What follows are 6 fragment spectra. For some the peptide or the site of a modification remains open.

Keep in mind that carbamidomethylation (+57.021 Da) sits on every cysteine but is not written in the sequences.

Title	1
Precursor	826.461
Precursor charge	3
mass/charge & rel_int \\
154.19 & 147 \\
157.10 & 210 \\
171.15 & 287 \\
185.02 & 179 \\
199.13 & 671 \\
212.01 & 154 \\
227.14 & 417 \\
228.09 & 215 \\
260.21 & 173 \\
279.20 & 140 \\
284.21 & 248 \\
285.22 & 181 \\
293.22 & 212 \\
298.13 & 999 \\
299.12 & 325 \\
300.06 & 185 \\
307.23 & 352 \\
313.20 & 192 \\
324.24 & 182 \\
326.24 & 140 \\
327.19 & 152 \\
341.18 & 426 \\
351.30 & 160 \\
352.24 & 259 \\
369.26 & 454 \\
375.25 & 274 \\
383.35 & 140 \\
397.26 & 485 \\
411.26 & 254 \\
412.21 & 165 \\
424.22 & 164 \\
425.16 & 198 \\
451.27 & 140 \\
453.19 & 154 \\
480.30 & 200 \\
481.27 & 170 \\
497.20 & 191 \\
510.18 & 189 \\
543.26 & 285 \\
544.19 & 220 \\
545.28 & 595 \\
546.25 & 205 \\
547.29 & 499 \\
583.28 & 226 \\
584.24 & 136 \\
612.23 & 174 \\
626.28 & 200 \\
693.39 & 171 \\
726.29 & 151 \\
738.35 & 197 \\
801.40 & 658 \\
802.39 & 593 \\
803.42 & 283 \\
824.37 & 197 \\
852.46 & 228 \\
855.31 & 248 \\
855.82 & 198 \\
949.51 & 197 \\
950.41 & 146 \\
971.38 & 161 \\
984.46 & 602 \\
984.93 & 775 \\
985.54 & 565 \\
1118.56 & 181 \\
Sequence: ILALVPGGIGDQILFFPTLDDLK with a sodium ion in place of a proton (+21.982 Da); the site is not settled - 40%; anything else - 60%
Annotated peaks:
199.13 a2
227.14 b2
260.21 y2
298.13 b3
313.20 y5++
397.26 y3
411.26 b4
510.18 b5
726.29 y6
984.93 y18++

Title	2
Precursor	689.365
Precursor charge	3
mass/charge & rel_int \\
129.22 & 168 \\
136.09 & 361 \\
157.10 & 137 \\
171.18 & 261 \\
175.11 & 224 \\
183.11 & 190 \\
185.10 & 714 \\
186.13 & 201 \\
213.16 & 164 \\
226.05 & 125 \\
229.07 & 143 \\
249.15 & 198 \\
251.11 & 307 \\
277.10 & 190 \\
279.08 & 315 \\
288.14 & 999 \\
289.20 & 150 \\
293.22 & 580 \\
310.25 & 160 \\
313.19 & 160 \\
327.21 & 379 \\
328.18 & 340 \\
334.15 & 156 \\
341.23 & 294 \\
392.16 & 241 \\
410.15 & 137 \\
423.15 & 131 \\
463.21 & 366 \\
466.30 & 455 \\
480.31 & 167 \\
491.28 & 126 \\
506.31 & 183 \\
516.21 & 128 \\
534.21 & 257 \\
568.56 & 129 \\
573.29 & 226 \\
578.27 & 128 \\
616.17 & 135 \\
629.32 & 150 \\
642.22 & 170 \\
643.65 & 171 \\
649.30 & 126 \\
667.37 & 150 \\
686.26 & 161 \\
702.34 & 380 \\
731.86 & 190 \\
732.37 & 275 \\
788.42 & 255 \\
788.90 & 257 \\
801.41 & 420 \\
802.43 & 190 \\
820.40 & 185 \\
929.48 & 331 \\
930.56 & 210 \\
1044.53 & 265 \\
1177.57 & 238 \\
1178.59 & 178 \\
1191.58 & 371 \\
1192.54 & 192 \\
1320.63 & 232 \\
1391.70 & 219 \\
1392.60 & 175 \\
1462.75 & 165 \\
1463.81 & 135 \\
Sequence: IVDYLAAEFN(+0.98)KVEGIDLR - 98%
Theoretical neutral mass: 2065.0732 Da
Residues the ladder does not order: I1-V2, D3-Y4, I15-D16
Annotated peaks:
136.09 imm Y
157.10 y1-H2O
175.11 y1
185.10 a2
213.16 b2
288.14 y2
463.21 a4
491.28 b4
516.21 y4
573.29 y5
702.34 y6
732.37 y13++
788.90 y14++
801.41 y7
802.43 y7 iso1
929.48 y8
930.56 y8 iso1
1044.53 y9
1191.58 y10
1192.54 y10 iso1
1320.63 y11
1391.70 y12
1392.60 y12 iso1
1462.75 y13
1463.81 y13 iso1

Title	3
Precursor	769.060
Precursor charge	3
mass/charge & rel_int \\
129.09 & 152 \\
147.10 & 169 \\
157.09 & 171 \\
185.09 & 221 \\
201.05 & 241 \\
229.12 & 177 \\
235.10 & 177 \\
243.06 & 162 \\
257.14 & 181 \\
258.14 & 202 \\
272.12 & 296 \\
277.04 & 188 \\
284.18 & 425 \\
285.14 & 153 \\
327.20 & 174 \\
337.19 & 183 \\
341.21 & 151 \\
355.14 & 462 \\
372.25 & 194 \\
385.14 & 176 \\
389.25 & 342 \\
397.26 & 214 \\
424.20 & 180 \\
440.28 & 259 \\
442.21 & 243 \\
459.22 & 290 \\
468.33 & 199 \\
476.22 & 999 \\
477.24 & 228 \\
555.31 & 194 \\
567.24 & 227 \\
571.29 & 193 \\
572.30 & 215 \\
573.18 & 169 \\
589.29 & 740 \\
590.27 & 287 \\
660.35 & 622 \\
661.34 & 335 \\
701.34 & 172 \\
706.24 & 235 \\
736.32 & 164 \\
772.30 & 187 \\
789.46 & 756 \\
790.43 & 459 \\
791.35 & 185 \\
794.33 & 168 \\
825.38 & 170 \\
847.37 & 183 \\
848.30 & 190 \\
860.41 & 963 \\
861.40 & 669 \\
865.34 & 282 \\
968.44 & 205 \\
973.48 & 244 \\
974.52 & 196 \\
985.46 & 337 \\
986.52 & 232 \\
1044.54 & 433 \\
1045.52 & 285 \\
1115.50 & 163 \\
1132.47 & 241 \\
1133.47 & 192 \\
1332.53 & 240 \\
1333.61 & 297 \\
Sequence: LGILASGN(+0.98)GSNFEAIAEAISNQK - 55%; LGILASGNGSN(+0.98)FEAIAEAISNQK - 30%; anything else - 15%
Annotated peaks for the leading candidate:
129.09 y1-H2O
147.10 y1
257.14 y2-H2O
258.14 y2-NH3
284.18 b3
389.25 y3
397.26 b4
440.28 a5
459.22 y4-NH3
468.33 b5
476.22 y4
477.24 y4 iso1
555.31 b6
567.24 b12++
571.29 y5-H2O
572.30 y5-NH3
589.29 y5
590.27 y5 iso1
660.35 y6
661.34 y6 iso1
772.30 y7-NH3
789.46 y7
790.43 y7 iso1
847.37 y16++
860.41 y8
861.40 y8 iso1
968.44 b11-NH3
973.48 y9
985.46 b11
986.52 b11 iso1
1044.54 y10
1045.52 y10 iso1
1132.47 b12
1133.47 b12 iso1
1332.53 b14

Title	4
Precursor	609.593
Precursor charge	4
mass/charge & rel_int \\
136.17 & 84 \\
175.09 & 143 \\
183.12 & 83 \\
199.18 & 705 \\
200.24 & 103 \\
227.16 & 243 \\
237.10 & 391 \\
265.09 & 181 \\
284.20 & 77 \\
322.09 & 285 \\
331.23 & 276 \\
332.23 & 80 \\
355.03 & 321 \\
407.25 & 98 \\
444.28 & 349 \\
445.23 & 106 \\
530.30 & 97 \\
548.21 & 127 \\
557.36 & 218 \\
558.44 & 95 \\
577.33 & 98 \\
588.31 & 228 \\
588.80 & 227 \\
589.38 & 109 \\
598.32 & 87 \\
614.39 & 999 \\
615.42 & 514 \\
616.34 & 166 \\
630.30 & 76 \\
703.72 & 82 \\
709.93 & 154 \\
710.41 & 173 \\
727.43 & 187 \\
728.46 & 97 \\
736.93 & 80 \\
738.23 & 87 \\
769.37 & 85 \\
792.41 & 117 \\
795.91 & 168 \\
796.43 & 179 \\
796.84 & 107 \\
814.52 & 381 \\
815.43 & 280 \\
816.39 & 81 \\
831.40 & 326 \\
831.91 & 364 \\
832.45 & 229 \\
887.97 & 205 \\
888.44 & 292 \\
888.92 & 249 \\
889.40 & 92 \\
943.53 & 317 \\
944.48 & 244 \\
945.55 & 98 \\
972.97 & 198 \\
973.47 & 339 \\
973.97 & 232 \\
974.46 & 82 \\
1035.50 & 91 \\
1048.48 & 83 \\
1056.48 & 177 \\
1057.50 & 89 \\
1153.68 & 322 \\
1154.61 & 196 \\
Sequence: LITYGLLAGDKDPIESIGLIGVR with a sodium ion in place of a proton (+21.982 Da); the site is not settled - 90%
Annotated peaks:
136.17 imm Y
175.09 y1
199.18 a2
227.16 b2
331.23 y3
444.28 y4
445.23 y4 iso1
530.30 b5-H2O
548.21 b5
557.36 y5
558.44 y5 iso1
577.33 y11++
614.39 y6
615.42 y6 iso1
630.30 y18+++
703.72 y20+++
710.41 y7-NH3
727.43 y7
728.46 y7 iso1
795.91 y15++
814.52 y8
831.91 y16++
888.44 y17++
943.53 y9
973.47 y19++
1056.48 y10
1057.50 y10 iso1
1153.68 y11
1154.61 y11 iso1

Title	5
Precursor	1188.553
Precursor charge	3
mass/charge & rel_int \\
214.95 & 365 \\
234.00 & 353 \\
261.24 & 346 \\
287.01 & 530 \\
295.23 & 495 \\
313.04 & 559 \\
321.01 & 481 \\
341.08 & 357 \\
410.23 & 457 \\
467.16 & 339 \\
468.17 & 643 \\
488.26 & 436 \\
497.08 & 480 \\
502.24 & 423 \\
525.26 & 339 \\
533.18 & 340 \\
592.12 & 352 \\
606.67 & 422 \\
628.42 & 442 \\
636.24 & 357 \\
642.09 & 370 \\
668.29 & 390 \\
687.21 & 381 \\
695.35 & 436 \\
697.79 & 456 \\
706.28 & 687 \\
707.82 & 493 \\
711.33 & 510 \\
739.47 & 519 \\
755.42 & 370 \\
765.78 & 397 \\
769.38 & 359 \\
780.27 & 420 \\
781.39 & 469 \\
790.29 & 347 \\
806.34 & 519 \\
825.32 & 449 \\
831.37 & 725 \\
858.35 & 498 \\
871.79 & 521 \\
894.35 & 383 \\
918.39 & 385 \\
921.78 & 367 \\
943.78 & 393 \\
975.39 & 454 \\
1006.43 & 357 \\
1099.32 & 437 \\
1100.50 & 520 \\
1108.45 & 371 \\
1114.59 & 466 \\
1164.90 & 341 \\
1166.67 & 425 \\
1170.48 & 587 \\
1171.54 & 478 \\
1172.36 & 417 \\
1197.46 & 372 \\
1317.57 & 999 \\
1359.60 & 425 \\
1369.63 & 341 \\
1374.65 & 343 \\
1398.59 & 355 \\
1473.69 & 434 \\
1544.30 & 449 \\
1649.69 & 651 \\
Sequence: FIPSQDSPVFYEFEDLPAYFAFGDFNKDEK selected as M+1 - 60%; anything else - 40%
Annotated peaks:
261.24 b2
780.27 y6
1006.43 b17++
1099.32 y9
1170.48 y10
1171.54 y10 iso1
1197.46 b20++
1317.57 y11

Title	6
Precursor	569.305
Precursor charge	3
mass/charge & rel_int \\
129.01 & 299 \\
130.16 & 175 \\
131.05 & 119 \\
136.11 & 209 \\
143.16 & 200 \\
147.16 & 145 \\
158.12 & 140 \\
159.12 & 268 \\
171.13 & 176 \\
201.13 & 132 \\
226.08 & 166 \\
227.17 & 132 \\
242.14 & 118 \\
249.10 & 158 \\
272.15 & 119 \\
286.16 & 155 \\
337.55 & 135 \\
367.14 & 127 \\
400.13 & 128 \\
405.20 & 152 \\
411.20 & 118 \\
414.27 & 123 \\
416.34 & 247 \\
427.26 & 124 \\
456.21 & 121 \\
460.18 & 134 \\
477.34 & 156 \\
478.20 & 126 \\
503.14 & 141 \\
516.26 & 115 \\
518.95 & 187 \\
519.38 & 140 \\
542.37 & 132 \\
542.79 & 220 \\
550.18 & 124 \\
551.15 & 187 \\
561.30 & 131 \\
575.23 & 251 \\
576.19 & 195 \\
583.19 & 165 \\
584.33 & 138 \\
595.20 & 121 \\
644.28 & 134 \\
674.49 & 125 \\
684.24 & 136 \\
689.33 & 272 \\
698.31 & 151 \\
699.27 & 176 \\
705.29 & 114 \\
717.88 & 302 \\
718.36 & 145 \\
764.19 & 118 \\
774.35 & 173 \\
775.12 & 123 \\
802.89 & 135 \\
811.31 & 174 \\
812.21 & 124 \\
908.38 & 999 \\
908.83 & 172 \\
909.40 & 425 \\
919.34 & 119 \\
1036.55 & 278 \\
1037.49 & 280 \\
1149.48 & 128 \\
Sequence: TGLGDILKPLN(+0.98)SEYGK - 95%
Theoretical neutral mass: 1704.8934 Da
Residues the ladder does not order: D5-I6, S12-E13, Y14-G15
Annotated peaks:
129.01 y1-H2O
136.11 imm Y
147.16 y1
159.12 b2
272.15 b3
367.14 y3
460.18 y12+++
518.95 y9++
575.23 y10++
583.19 y5
689.33 y12++
698.31 y6
717.88 y13++
774.35 y14++
802.89 y15++
811.31 y7
908.38 y8
1036.55 y9
1149.48 y10

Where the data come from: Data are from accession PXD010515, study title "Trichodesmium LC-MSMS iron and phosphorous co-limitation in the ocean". The sample derives from Trichodesmium erythraeum IMS101. Recorded for this sample: strain: IMS101. Proteolytic enzyme: trypsin. MS instrument: Orbitrap Fusion. The fragment scans are low resolution (about ±0.5 m/z).